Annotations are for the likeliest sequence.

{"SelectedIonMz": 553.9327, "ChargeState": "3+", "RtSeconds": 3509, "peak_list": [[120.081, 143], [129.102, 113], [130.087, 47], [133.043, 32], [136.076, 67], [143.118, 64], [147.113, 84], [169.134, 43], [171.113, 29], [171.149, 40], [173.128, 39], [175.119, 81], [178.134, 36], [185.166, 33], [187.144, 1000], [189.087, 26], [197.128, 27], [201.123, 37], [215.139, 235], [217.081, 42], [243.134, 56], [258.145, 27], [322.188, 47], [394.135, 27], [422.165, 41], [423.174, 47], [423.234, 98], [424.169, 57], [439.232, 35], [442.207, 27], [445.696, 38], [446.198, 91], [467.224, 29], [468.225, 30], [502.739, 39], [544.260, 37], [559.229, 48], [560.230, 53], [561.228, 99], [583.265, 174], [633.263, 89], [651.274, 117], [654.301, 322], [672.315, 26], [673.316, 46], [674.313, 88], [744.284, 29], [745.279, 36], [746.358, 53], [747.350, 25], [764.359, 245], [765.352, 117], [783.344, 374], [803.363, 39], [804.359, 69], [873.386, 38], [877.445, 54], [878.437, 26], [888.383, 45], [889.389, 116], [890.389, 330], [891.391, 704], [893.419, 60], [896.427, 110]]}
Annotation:
m/z 175.12: y1 +R
m/z 322.19: y2 +F
m/z 423.23: y3 +T
m/z 583.27: y4 +C(+57.02)
m/z 654.30: y5 +A
m/z 783.34: y6 +E
m/z 896.43: y7 +L
m/z 651.27: b6
m/z 764.36: b7 +L
m/z 877.45: b8 +L
m/z 633.26: b6-H2O
m/z 746.36: b7-H2O
m/z 120.08: Imm-F
m/z 133.04: Imm-C(cam)
Plausible peptides: {"KC(+57.02)STSSLLEAC(+57.02)TFR": "99%"}
Mods: carbamidomethylation on C2 and carbamidomethylation on C11
Chemical formula: C68H114N20O24S2
Backbone bonds with an ion: 8 of 13
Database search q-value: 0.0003
Taxon: Homo sapiens
Precursor neutral mass: 1658.776 Da
Residues the ladder does not order: K1-S6

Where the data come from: Sample source (organism): Homo sapiens. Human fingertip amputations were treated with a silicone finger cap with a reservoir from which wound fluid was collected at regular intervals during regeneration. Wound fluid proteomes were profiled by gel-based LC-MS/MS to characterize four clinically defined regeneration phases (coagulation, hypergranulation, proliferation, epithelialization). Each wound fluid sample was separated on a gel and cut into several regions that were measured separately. The protease here was trypsin. Measured on Q Exactive HF.